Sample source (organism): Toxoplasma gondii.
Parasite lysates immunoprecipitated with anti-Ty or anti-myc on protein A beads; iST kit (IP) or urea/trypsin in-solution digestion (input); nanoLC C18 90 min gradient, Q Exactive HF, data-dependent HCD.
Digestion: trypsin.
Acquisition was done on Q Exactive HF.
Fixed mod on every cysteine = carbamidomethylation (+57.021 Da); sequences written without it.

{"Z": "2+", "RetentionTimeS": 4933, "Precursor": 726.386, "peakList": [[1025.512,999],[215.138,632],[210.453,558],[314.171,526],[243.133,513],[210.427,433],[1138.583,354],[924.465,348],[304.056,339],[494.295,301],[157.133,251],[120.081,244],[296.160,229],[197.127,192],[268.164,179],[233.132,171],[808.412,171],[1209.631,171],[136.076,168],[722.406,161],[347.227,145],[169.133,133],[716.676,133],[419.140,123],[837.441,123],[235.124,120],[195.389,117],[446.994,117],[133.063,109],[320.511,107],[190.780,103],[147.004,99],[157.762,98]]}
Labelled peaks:
347.227,y3
494.295,y4
722.406,y6
837.441,y7
924.465,y8
1025.512,y9
1209.631,y11
243.133,b2
314.171,b3
296.160,b3-H2O
215.138,a2
419.140,internal TSDD
120.081,Imm-F
Matches:
1) ELAITSDDIFSLK | very strong, 99%
Modifications: none | Formula: C65H106N14O23 | Backbone bonds with an ion: 8 of 12 | Protein: Thioredoxin reductase (TGME49_309730, A0A125YKW4) | Residues: 323-335 | Observed mass: 1450.757 Da | Residues whose order the peaks leave open: E1-L2, D8-I9, S11-K13